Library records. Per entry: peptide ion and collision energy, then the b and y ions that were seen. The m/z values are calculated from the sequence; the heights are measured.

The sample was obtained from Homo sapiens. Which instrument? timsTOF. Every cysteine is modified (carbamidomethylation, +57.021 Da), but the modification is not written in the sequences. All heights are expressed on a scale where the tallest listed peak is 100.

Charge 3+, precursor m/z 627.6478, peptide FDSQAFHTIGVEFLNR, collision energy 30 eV
m/z=402.246, abundance=31, ion=y3
m/z=467.706, abundance=58, ion=b8^2+
m/z=549.230, abundance=36, ion=b5
m/z=549.314, abundance=43, ion=y4
m/z=593.322, abundance=47, ion=y10^2+
m/z=666.857, abundance=9, ion=y11^2+
m/z=678.357, abundance=36, ion=y5
m/z=702.375, abundance=40, ion=y12^2+
m/z=766.404, abundance=62, ion=y13^2+
m/z=777.425, abundance=5, ion=y6
m/z=809.920, abundance=100, ion=y14^2+
m/z=834.447, abundance=16, ion=y7
m/z=867.434, abundance=52, ion=y15^2+
m/z=934.405, abundance=13, ion=b8
m/z=947.531, abundance=36, ion=y8
m/z=1048.579, abundance=10, ion=y9
m/z=1203.579, abundance=23, ion=b11

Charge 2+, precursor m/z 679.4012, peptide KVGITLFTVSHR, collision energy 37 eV
m/z=285.192, abundance=54, ion=b3
m/z=398.276, abundance=89, ion=b4
m/z=399.210, abundance=66, ion=y3
m/z=499.324, abundance=46, ion=b5
m/z=599.326, abundance=83, ion=y5
m/z=612.408, abundance=72, ion=b6
m/z=746.394, abundance=100, ion=y6
m/z=759.476, abundance=70, ion=b7
m/z=859.478, abundance=89, ion=y7
m/z=860.524, abundance=48, ion=b8
m/z=959.592, abundance=8, ion=b9
m/z=960.526, abundance=94, ion=y8
m/z=1073.610, abundance=54, ion=y9
m/z=1130.632, abundance=57, ion=y10
m/z=1229.700, abundance=18, ion=y11

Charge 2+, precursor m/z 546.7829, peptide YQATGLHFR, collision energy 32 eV
m/z=363.166, abundance=54, ion=b3
m/z=459.246, abundance=58, ion=y3
m/z=572.330, abundance=58, ion=y4
m/z=629.352, abundance=48, ion=y5
m/z=730.399, abundance=42, ion=y6
m/z=801.437, abundance=100, ion=y7
m/z=929.495, abundance=33, ion=y8

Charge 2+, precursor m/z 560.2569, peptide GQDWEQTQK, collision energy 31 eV
m/z=301.114, abundance=75, ion=b3
m/z=376.219, abundance=61, ion=y3
m/z=487.194, abundance=33, ion=b4
m/z=504.278, abundance=43, ion=y4
m/z=633.320, abundance=39, ion=y5
m/z=819.400, abundance=47, ion=y6
m/z=934.427, abundance=100, ion=y7
m/z=973.401, abundance=35, ion=b8

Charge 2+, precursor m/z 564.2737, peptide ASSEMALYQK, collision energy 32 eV
m/z=246.108, abundance=39, ion=b3
m/z=438.235, abundance=36, ion=y3
m/z=506.192, abundance=15, ion=b5
m/z=551.319, abundance=34, ion=y4
m/z=622.356, abundance=52, ion=y5
m/z=753.396, abundance=100, ion=y6
m/z=882.439, abundance=48, ion=y7
m/z=969.471, abundance=60, ion=y8
m/z=1056.503, abundance=12, ion=y9